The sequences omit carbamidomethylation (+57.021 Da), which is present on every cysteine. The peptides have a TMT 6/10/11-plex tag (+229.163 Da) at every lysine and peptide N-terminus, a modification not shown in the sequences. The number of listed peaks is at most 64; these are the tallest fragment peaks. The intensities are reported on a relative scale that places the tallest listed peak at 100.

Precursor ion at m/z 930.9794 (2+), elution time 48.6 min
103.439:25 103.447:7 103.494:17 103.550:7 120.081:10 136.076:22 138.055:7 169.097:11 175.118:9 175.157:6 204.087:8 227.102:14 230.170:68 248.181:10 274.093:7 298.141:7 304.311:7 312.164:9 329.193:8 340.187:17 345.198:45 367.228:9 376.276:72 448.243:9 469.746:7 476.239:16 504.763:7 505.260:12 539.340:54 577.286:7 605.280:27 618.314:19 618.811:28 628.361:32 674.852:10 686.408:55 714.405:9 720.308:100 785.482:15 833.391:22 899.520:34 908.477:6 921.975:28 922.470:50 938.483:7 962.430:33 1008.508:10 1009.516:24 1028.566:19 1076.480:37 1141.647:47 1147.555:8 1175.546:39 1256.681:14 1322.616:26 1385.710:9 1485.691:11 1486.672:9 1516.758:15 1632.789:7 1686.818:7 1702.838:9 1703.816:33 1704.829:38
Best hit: DMEDLENVFYK - 0.99
Modified residues: only the fixed ones | Chemical formula: C78[13C]8H131N15[15N]2O26S | Order not fixed by the main ion series: none
Marked peaks:
103.439 25 unknown
103.447 7 unknown
103.494 17 unknown
103.550 7 unknown
120.081 10 F immonium
136.076 22 Y immonium
138.055 7 unknown
169.097 11 unknown
175.118 9 unknown
175.157 6 unknown
204.087 8 unknown
227.102 14 unknown
230.170 68 intact tag
248.181 10 unknown
274.093 7 unknown
298.141 7 unknown
304.311 7 unknown
312.164 9 unknown
329.193 8 unknown
340.187 17 unknown
345.198 45 b1+
367.228 9 unknown
376.276 72 y1+
448.243 9 a2+
469.746 7 unknown
476.239 16 b2+
504.763 7 unknown
505.260 12 unknown
539.340 54 y2+
577.286 7 a3+
605.280 27 b3+
618.314 19 unknown
618.811 28 unknown
628.361 32 unknown
674.852 10 unknown
686.408 55 y3+
714.405 9 unknown
720.308 100 b4+
785.482 15 y4+
833.391 22 b5+
899.520 34 y5+
908.477 6 unknown
921.975 28 parent-H2O++
922.470 50 parent-NH3++
938.483 7 unknown
962.430 33 b6+
1008.508 10 unknown
1009.516 24 unknown
1028.566 19 y6+
1076.480 37 b7+
1141.647 47 y7+
1147.555 8 a8+
1175.546 39 b8+
1256.681 14 y8+
1322.616 26 b9+
1385.710 9 y9+
1485.691 11 b10+
1486.672 9 unknown
1516.758 15 y10+
1632.789 7 unknown
1686.818 7 unknown
1702.838 9 unknown
1703.816 33 unknown
1704.829 38 unknown

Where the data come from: This one is from Rattus norvegicus. Sample details: material: adenohypophysis; multiplexed conditions: negative control and GnRH (gonadorelin) treated. Digestion protease: trypsin. MS/MS on Q Exactive HF, fragmentation by HCD.